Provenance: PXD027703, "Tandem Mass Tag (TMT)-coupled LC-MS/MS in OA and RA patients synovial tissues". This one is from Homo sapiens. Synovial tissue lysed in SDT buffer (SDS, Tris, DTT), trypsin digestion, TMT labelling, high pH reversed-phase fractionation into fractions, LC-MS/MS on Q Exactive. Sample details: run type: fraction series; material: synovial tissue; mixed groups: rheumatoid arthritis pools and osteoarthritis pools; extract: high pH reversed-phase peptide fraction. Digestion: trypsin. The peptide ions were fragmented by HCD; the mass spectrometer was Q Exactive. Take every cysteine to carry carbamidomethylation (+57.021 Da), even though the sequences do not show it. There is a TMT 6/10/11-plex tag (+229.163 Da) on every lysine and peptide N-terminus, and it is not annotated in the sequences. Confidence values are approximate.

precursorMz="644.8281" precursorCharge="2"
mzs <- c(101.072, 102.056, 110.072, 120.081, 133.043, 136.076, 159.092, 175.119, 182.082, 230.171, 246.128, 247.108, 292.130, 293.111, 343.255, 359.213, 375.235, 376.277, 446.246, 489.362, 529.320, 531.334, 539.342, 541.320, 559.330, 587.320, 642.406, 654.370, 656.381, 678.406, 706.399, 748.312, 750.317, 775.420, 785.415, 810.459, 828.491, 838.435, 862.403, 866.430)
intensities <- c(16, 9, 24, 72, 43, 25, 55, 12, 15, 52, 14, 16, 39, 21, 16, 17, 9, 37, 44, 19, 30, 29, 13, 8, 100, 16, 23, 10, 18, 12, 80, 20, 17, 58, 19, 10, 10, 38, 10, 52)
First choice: ESIFCIQY
Estimated confidence: 98%
Mods: only the fixed ones
Molecular formula: C56[13C]4H90N11[15N]O17S
Theoretical neutral mass: 1287.6372 Da
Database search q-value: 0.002
Neutral mass: 1287.642 Da
Specificity: one end was not made by the enzyme
Order not shown by the fragments: I6-Q7
Assigned peaks: y(1) (182.082) | b(1) (359.213) | b(2) (446.246) | b(3) (559.330) | b(4) (706.399) | b(5) (866.430) | y(2)-H2O (292.130) | y(2)-NH3 (293.111) | b(3)-H2O (541.320) | a(3) (531.334) | a(4) (678.406) | a(5) (838.435) | immonium Q (101.072) | immonium E (102.056) | immonium F (120.081) | immonium C(cam) (133.043) | immonium Y (136.076) | cleaved tag (230.171)